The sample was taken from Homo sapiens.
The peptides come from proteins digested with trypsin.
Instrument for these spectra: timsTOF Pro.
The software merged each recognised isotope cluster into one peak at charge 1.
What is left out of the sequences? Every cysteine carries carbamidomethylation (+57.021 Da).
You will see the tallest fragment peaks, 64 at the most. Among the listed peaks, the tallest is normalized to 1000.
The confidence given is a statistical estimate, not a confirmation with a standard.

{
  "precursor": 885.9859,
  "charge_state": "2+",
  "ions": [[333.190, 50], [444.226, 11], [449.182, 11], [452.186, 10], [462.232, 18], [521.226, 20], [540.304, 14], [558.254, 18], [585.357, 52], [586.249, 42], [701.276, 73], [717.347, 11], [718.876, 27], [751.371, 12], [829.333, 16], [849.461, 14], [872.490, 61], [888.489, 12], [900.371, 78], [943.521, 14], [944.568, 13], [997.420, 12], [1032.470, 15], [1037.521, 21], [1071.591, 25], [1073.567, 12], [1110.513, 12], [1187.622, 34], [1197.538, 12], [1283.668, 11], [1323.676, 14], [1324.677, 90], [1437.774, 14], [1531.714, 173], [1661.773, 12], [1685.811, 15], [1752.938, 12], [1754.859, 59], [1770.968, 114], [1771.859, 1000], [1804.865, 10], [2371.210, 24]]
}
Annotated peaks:
- y5, 585.357
- b11, 1283.668
- precursor, 1770.968
Assignment: NELQTDKPFIPLVEK, 0.60 or other, 0.40